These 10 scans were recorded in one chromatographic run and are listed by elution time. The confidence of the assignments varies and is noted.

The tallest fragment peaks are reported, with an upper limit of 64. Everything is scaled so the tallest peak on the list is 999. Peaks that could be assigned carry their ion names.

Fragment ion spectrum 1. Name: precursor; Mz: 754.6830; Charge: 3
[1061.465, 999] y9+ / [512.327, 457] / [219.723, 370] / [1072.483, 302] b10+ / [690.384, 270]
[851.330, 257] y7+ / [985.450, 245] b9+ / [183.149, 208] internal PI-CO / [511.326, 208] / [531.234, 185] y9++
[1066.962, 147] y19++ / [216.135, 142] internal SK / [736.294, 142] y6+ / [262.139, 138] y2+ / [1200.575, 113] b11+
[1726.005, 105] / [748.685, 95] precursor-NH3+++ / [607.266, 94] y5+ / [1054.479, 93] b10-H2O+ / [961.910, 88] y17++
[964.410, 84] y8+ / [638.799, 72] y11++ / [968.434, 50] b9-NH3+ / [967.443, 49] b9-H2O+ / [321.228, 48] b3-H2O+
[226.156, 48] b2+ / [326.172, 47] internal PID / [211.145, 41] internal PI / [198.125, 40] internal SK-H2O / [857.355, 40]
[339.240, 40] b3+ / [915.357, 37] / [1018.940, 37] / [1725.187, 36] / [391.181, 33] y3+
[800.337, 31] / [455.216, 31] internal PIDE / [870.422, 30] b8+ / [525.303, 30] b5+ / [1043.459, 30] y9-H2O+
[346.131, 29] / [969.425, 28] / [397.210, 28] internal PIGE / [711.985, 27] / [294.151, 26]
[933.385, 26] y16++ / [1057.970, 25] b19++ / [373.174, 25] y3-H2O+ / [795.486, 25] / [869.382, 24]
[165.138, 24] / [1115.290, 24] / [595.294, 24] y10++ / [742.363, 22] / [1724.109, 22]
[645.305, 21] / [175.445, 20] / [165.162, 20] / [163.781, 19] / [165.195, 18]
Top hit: KPIGESEEDSKPIDESEEDK isolated at M+1
P(correct): 0.99
Modifications: none | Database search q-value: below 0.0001

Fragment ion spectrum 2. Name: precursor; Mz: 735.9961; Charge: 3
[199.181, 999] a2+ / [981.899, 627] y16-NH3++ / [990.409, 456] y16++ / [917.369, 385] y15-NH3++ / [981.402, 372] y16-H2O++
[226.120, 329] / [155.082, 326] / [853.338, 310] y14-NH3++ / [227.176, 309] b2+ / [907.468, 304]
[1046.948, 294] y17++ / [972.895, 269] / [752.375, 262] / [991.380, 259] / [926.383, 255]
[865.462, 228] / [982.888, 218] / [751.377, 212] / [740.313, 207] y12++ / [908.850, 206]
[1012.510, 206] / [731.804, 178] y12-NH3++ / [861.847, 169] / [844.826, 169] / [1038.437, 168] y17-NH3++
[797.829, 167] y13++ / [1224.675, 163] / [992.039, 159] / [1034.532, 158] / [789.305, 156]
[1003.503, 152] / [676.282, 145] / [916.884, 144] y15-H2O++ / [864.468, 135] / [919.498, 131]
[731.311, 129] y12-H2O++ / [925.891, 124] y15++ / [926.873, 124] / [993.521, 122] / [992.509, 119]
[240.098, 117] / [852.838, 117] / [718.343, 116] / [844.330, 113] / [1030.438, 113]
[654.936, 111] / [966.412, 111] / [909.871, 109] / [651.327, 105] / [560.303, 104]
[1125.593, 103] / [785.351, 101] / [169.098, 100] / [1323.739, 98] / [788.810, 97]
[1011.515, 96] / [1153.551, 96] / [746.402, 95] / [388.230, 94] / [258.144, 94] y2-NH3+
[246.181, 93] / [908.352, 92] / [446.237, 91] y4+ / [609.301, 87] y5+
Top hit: LLEQQDEYQGQNIYGNQK with a calcium ion in place of two protons (+37.947 Da) (unlocalised)
P(correct): 0.40
Not ruled out: another sequence or form [0.60]

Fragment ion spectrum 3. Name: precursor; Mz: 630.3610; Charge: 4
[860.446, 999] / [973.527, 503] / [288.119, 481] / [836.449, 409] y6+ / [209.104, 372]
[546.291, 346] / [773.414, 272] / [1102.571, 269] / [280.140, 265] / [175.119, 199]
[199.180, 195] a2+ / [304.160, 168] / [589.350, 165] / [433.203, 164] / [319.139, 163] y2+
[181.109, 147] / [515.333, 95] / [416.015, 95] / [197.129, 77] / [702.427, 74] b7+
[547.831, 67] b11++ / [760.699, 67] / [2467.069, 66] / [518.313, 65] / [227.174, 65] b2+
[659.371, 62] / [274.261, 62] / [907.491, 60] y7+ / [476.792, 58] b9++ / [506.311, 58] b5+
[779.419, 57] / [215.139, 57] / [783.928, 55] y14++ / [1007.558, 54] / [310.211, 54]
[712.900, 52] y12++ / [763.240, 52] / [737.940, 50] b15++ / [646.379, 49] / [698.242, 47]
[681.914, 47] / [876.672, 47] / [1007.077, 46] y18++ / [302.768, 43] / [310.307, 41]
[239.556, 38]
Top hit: IIAHAPVLHAAPVLAHAPLLH[Carbamidomethyl]HY
P(correct): 0.35
Not ruled out: another sequence or form [0.65]

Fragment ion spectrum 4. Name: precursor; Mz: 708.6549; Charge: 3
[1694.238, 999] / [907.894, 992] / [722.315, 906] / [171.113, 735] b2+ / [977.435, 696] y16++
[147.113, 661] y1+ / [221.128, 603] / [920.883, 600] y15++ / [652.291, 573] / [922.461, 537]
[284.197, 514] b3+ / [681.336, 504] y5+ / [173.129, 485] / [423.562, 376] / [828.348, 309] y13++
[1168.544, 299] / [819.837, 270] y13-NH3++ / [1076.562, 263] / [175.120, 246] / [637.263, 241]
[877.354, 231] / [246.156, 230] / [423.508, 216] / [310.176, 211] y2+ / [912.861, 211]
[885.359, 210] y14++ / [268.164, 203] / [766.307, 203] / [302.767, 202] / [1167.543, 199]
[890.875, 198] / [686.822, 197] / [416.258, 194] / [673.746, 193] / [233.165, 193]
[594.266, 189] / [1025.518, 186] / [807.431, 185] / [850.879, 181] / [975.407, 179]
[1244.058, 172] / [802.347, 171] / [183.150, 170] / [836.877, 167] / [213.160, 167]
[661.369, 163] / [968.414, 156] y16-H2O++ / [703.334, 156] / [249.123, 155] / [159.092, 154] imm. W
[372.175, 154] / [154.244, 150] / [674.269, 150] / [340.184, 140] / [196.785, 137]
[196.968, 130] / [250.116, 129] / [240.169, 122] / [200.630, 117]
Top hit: AVLANPEC[Carbamidomethyl]PPQIDWANYK with a calcium ion in place of two protons (+37.947 Da) (unlocalised)
P(correct): 0.40
Not ruled out: another sequence or form [0.60]

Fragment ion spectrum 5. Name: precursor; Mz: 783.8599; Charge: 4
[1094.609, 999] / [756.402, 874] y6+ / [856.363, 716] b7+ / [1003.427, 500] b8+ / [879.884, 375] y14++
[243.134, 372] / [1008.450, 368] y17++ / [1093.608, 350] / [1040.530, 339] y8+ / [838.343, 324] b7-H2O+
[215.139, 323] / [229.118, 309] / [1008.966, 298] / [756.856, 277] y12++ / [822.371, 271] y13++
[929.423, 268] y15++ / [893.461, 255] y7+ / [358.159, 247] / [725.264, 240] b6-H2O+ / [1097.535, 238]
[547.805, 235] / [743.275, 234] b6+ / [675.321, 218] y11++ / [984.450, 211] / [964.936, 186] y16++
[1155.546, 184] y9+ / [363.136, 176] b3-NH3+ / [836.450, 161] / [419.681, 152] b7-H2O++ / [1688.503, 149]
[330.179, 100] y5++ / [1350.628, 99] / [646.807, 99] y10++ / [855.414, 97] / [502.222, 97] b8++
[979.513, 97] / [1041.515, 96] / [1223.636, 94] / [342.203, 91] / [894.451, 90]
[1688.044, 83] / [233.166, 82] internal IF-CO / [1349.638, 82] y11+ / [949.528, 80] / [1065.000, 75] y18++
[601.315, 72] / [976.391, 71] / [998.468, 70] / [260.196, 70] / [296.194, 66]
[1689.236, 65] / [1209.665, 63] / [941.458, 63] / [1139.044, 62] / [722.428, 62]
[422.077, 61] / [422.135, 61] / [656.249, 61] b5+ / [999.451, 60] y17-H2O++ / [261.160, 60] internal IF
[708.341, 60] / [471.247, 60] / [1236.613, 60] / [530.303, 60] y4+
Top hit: HNQM[Oxidation]ESIFLSAVDMYGHDFHPENLQR isolated at M+1
P(correct): 0.99
Modifications: oxidation on M4 | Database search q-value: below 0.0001

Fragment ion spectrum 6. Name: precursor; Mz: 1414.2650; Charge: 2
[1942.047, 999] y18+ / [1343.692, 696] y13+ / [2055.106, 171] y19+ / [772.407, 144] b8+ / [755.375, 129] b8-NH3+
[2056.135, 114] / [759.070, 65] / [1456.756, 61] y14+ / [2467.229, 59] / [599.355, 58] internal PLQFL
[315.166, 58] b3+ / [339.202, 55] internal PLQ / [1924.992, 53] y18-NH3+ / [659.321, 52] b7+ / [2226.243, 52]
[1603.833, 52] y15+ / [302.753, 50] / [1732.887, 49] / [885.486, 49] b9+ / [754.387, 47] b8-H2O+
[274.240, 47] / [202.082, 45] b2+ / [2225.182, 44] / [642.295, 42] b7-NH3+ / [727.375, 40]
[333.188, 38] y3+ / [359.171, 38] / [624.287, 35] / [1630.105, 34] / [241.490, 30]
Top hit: SNLVGMGIIPLQFLPGQSAETLNLTGR isolated at M+1
P(correct): 0.90
Modifications: none | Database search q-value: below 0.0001

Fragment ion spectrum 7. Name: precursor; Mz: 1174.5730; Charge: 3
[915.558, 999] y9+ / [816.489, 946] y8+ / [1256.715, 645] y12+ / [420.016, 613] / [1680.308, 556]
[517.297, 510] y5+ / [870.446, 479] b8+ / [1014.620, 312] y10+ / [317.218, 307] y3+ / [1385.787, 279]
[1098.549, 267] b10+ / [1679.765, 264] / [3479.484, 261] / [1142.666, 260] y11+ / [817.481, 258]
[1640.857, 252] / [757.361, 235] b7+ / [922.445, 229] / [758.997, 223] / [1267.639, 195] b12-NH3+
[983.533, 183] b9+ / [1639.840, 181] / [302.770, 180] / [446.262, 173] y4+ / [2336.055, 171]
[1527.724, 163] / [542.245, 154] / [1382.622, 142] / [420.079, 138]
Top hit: NTSFHGILLDSVM[Oxidation]EGEEEMQNQVVSLVAEGIK isolated at M+2
P(correct): 0.60
Not ruled out: NTSFHGILLDSVMEGEEEM[Oxidation]QNQVVSLVAEGIK isolated at M+2 [0.30]

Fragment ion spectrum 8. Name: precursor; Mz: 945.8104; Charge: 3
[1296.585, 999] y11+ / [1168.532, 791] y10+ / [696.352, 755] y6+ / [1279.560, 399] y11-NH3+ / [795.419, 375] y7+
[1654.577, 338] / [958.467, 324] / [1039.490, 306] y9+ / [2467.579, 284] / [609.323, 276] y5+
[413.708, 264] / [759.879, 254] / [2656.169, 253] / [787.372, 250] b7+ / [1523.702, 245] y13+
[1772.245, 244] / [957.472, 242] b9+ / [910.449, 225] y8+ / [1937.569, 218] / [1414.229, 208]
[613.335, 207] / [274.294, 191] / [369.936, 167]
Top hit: NPLDAEFIGLLQNIQEEDVSGMVFR isolated at M+1
P(correct): 0.90
Modifications: none | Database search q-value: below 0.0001

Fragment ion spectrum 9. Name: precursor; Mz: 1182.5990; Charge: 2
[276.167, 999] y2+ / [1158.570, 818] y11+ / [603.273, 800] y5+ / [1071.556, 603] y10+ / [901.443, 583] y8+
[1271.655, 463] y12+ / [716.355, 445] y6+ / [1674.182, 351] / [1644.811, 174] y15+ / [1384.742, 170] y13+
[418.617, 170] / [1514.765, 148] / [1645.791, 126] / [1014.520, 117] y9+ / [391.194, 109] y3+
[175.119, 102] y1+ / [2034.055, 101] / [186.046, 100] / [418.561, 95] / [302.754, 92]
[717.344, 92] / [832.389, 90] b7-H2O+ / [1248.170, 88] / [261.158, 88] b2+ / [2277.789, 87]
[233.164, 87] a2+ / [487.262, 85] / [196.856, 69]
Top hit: LFETDIMELLSGLGQLPDDTR isolated at M+1
P(correct): 0.99
Modifications: none | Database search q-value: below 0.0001

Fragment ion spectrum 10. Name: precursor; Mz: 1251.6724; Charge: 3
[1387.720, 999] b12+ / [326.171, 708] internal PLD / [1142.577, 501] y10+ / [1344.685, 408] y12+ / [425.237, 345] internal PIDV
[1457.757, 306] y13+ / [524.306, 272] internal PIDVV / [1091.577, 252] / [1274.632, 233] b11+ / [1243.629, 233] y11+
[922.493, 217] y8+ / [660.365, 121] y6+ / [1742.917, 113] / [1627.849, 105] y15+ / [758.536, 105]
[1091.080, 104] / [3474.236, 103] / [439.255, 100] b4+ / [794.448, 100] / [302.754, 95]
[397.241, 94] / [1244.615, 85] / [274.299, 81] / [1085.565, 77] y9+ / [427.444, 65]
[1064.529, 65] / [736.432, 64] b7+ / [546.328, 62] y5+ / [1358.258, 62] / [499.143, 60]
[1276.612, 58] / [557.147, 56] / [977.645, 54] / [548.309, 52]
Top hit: LPLDPSIIM[Oxidation]DYIPIDVVVNGIITTGYYVNSLQAK isolated at M+2
P(correct): 0.60
Not ruled out: LPLDPSIIM[Oxidation]DYIPIDVVVN[Deamidated]GIITTGYYVNSLQAK isolated at M+1 [0.30]

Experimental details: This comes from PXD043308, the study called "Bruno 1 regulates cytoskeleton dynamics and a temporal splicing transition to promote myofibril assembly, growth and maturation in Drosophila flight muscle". Origin (species): Drosophila melanogaster. Sample details: material: flight muscle. Digested with trypsin. Spectra were acquired by HCD fragmentation; the instrument was Q Exactive HF.